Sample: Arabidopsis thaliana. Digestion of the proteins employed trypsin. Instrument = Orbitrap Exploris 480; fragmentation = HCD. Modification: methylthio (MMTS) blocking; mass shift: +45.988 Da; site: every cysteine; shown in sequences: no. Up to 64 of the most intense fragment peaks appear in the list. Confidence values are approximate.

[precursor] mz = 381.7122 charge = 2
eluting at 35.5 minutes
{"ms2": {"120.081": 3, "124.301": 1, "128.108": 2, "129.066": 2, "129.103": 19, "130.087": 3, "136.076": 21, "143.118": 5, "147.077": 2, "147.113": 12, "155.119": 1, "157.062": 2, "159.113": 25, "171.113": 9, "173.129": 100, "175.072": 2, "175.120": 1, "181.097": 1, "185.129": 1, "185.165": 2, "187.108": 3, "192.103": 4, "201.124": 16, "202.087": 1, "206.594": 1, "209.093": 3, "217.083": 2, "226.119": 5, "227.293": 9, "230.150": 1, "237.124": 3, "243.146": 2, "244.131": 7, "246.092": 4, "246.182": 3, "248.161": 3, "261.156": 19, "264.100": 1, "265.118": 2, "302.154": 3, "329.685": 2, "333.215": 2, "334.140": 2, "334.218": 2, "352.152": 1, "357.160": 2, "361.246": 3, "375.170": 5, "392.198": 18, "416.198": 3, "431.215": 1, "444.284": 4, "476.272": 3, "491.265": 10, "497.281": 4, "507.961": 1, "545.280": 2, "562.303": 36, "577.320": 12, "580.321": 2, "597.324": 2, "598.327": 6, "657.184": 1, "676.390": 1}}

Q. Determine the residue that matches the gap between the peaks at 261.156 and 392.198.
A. Taking the difference yields 131.042, in agreement with methionine (M), residue mass 131.040.

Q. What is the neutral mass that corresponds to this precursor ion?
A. Evaluating 2 × (m/z − 1.00728) gives 761.410 Da.

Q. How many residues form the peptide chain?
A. The peptide is 7 residues long.

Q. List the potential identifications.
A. SLAVMNK, 98%

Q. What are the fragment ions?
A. {"y1": 147.113, "y2": 261.156, "y3": 392.198, "y4": 491.265, "y5": 562.303, "b2": 201.124, "y1-H2O": 129.103, "y1-NH3": 130.087, "y2-H2O": 243.146, "y2-NH3": 244.131, "y3-NH3": 375.170, "y5-NH3": 545.280, "y6-NH3²⁺": 329.685, "a2": 173.129, "internal AV-CO": 143.118, "internal AV": 171.113, "internal LA": 185.129, "internal MN": 246.092, "internal AVM": 302.154, "internal AVMN": 416.198}

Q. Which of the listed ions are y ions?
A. y1, y2, y3, y4 and y5.

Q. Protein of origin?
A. Syntaxin-51 (SYP51, Q9SA23), residues 194 to 200; number of other genes with the same peptide: 1.

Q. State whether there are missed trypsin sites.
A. The peptide contains none.

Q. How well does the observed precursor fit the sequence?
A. From the calculated m/z, 381.7126, an error of -0.9 ppm follows.